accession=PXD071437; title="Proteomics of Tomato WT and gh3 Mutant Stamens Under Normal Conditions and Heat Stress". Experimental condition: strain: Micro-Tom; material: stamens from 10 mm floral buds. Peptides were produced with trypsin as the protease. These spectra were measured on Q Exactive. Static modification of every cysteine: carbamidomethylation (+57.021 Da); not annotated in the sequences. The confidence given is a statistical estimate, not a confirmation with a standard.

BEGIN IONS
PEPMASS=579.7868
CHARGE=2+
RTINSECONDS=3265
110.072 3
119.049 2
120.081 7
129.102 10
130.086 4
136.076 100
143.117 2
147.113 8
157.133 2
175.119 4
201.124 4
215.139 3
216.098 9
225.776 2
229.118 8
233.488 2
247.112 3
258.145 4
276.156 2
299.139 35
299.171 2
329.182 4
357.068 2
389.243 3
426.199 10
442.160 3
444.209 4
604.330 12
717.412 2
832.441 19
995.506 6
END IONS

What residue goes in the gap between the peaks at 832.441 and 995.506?
The residue mass of tyrosine (Y) is 163.063, which matches the gap of 163.065.

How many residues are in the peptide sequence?
Number of residues: 9.

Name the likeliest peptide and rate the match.
YYDISQIEK
Chance of being right: 0.99

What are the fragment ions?
mz,ion
129.102,y1-H2O
130.086,y1-NH3
136.076,imm(Y)
147.113,y1
201.124,int(IS)
216.098,int(SQ)
229.118,int(DI)
258.145,y2-H2O
276.156,y2
299.139,a2
329.182,int(ISQ)
389.243,y3
442.160,b3
444.209,int(DISQ)
604.330,y5
717.412,y6
832.441,y7
995.506,y8

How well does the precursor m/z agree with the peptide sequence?
Theoretical m/z 579.7875; mass error -1.2 ppm.

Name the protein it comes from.
COP9 signalosome complex subunit 4 (CSN4, A0A3Q7GB17), residues 200 to 208.

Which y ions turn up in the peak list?
y1, y2, y3, y5, y6, y7 and y8.

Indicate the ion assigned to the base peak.
The peak at m/z 136.076 belongs to imm(Y), i.e. the immonium ion of tyrosine.